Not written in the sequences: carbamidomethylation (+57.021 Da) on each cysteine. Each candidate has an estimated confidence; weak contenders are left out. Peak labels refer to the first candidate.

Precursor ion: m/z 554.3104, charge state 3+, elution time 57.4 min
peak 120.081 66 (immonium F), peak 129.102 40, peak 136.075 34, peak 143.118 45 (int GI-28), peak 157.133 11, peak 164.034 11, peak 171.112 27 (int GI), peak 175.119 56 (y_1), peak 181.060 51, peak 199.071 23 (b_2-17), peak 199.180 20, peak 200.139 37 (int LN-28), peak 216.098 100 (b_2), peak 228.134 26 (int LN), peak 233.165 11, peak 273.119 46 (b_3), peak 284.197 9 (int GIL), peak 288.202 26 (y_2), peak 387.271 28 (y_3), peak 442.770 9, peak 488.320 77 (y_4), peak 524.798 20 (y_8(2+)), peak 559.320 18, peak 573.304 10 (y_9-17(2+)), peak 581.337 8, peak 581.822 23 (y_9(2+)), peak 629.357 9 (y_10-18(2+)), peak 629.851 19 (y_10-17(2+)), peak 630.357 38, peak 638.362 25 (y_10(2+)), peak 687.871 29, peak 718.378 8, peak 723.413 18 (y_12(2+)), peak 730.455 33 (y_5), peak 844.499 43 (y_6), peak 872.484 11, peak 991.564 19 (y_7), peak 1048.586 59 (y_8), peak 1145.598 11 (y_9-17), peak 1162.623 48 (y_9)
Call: SQGILNGFNK[GG]TVLR [confident, 99%]
Theoretical neutral mass: 1659.9057 Da; Mass error: +2.2 ppm; Intensity explained: 75%; From protein: Protein unc-93 homolog B1 (Unc93b1, Q8VCW4); Taxon: Mus musculus

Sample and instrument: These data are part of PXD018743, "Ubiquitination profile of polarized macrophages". Biological source: Mus musculus. Proteins were proteolysed with trypsin. Fragmentation was carried out by HCD, with Q Exactive as the instrument.